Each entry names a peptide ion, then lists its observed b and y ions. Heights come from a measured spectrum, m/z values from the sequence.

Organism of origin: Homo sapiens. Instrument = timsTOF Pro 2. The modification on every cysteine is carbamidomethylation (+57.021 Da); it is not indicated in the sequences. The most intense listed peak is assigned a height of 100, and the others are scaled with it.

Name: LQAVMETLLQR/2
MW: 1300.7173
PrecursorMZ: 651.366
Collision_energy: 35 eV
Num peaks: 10
242.1499 100 b2
313.1870 94 b3
412.2554 28 b4
416.2616 66 y3
529.3456 50 y4
630.3933 53 y5
759.4359 50 y6
890.4764 87 y7
989.5448 52 y8
1060.5819 82 y9

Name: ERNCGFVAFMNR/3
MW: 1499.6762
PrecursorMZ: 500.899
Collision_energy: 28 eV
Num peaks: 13
284.1390 49 y4 2+
289.1619 33 y2
400.1939 19 b3
420.2024 55 y3
551.2521 9 y9 2+
560.2245 10 b4
567.2708 73 y4
617.2460 75 b5
638.3079 100 y5
737.3763 35 y6
764.3145 65 b6
863.3829 24 b7
934.4200 22 b8

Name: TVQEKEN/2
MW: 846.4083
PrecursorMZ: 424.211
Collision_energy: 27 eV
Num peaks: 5
390.1983 86 y3
519.2409 95 y4
586.3195 100 b5
647.2995 74 y5
746.3679 9 y6

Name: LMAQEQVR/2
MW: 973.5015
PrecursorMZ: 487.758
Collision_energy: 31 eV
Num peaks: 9
274.1874 43 y2
402.2459 54 y3
531.2885 71 y4
573.2701 35 b5
659.3471 4 y5
701.3287 56 b6
730.3842 100 y6
800.3971 36 b7
861.4247 64 y7

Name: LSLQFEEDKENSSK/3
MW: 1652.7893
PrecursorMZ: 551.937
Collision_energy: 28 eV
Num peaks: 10
564.2624 18 y5
606.7726 36 y10 2+
670.8019 100 y11 2+
692.3574 27 y6
727.3439 52 y12 2+
770.8599 33 y13 2+
807.3843 31 y7
847.4196 21 b7
936.4269 3 y8
1212.5378 49 y10

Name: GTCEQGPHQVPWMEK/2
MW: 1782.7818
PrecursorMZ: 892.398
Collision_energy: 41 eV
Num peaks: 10
407.1959 72 y3
576.2083 70 b5
593.2752 100 y4
690.3279 61 y5
789.3964 44 y6
867.3414 58 b8
917.4550 78 y7
995.4000 39 b9
1094.4684 50 b10
1377.6005 45 b12